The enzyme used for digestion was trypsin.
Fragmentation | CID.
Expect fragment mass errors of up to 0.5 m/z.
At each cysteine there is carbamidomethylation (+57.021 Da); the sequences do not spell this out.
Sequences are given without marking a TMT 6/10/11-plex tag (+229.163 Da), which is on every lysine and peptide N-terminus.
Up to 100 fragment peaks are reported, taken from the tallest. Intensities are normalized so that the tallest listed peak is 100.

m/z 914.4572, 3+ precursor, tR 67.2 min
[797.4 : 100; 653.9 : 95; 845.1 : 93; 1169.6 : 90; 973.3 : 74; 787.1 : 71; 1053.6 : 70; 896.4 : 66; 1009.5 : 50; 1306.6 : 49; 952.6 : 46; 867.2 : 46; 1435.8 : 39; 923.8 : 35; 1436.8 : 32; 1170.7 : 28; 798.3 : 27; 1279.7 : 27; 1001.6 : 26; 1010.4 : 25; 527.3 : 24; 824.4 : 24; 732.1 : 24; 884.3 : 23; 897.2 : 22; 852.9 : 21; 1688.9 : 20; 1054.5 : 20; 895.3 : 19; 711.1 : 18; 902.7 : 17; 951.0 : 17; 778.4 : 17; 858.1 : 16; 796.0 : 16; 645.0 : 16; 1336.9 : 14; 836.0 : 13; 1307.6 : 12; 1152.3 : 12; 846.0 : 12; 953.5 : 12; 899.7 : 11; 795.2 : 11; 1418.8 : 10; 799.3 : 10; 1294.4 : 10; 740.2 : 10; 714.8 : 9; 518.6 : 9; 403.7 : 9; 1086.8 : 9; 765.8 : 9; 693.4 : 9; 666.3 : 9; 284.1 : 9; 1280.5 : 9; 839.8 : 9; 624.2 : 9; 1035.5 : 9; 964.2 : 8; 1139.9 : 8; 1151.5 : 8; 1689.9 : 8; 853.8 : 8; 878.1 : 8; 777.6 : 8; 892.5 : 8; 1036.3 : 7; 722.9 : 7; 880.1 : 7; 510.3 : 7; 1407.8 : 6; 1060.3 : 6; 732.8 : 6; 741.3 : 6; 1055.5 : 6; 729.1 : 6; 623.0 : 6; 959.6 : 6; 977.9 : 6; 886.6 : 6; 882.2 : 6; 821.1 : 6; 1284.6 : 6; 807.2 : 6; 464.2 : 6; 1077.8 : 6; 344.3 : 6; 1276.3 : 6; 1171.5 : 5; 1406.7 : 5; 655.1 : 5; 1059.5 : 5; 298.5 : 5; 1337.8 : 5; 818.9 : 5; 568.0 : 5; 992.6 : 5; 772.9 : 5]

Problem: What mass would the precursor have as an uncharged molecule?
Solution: Using (m/z − 1.00728) × 3, the mass is 2740.350 Da.

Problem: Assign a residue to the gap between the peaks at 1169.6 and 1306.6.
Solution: The peaks are 137.0 apart, matching histidine (H) with residue mass 137.1.

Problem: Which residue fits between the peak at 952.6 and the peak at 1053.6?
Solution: The gap equals 101.0 and corresponds to threonine (T), which has a residue mass of 101.0.

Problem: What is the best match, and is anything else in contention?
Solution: SFCSLQTPEGVHCLVGSTLTYR, probability 0.99

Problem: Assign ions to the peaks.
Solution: 797.4 [y7+], 653.9 [y11++], 845.1 [y15++], 1169.6 [y10+], 973.3 [b15++], 787.1 [b12++], 1053.6 [b7+], 896.4 [y8+], 1009.5 [y9+], 1306.6 [y11+], 952.6 [b6+], 867.2 [b13++], 1435.8 [b11+], 923.8 [b14++], 1436.8 [b11+ isotope], 1170.7 [y10+ isotope], 798.3 [y7+ isotope], 1279.7 [b9+], 1001.6 [b16++], 1010.4 [y9+ isotope], 527.3 [b7++], 824.4 [b5+], 732.1 [y13++], 897.2 [y8+ isotope], 1688.9 [y15+], 1054.5 [b7+ isotope], 895.3 [y16++], 858.1 [b13-H2O++], 645.0 [y11-H2O++], 836.0 [y15-H2O++], 1307.6 [y11+ isotope], 1152.3 [b19++], 953.5 [b6+ isotope], 1086.8 [b18-H2O++], 693.4 [b4-H2O+], 624.2 [b3+], 1035.5 [b7-H2O+], 1139.9 [y20++], 1689.9 [y15+ isotope], 722.9 [y13-H2O++], 959.6 [y17++], 886.6 [y16-H2O++], 1284.6 [b21++], 464.2 [b2+], 1059.5 [y19++]